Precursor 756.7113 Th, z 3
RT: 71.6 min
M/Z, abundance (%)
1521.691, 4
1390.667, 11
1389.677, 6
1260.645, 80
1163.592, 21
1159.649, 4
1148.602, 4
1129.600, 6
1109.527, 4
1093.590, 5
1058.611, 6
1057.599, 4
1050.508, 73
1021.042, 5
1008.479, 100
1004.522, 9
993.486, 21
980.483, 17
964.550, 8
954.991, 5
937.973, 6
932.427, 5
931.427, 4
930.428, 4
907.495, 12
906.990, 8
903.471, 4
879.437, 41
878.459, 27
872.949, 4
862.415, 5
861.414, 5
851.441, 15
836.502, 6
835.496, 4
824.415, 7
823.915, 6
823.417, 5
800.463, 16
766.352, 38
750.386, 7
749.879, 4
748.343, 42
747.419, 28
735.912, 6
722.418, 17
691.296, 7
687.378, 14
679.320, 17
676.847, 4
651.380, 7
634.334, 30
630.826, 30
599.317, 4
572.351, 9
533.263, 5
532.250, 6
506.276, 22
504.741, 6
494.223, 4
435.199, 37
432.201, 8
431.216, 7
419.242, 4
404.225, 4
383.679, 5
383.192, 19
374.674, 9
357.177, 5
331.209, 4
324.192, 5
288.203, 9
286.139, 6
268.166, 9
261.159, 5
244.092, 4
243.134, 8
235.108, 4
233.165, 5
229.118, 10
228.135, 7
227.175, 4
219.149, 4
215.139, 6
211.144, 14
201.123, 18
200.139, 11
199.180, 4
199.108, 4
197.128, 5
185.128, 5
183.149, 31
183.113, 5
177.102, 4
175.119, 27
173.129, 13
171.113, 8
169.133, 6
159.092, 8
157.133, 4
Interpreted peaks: 171.113 int(LG); 173.129 int(SI-CO); 175.119 y1; 183.113 int(SI-H2O); 183.149 int(PL-CO); 201.123 int(SI); 211.144 int(PL); 215.139 int(IE-CO); 235.108 int(FS); 243.134 int(IE); 268.166 int(PLG); 286.139 int(LGD); 288.203 y2; 374.674 b6-H2O^2; 383.192 int(PLGD); 383.679 b6^2; 419.242 y3; 431.216 b7-H2O^2; 435.199 b3; 504.741 b8^2; 506.276 y4; 532.250 b4; 630.826 y11^2; 634.334 y5; 679.320 b5; 747.419 y6; 748.343 b6-H2O; 766.352 b6; 851.441 a7; 862.415 b7-NH3; 878.459 y7; 879.437 b7; 980.483 a8; 993.486 y8; 1008.479 b8; 1050.508 y9; 1163.592 y10; 1260.645 y11; 1389.677 y12; 1390.667 b12; 1521.691 b13
Rank 1: RYDPFSIEPLGDMLQSMLR
Confidence: 0.99
Runners-up: none
Formula: C100H158N26O30S2 | Monoisotopic mass: 2267.1079 Da | Intensity explained: 71% | Bond coverage: 16 of 18 | Protein match: Hsp20/alpha crystallin family protein (ibpA3, Q0KA57) | Protein's organism: Cupriavidus necator | Residues whose order the peaks leave open: R1-D3

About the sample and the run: Sample source (organism): Cupriavidus necator H16. The study asks how the chemolithoautotroph Cupriavidus necator H16 allocates its proteome across growth conditions. Cells were grown in chemostats limited by fructose, formate, succinate or ammonium, with the dilution (growth) rate raised stepwise from 0.05 to 0.25 per hour. Steady-state proteomes were quantified label-free and used to constrain a resource balance analysis model. Bead-beating lysis in urea/TEAB, DTT reduction, chloroacetamide alkylation, Lys-C and trypsin digestion, SPE cleanup; nanoLC C18 (50 cm) 90 min gradient on Q Exactive HF, data-dependent top-8 acquisition, label-free. Recorded for this sample: strain: H16 (DSM 428); genome: GCA_000009285.2; material: whole cells; setting: chemostat steady state; medium: minimal medium, ammonium limitation (fructose carbon source); dilution rate: 0.20 per hour. The proteins had been digested by trypsin. These are HCD spectra acquired on Q Exactive HF.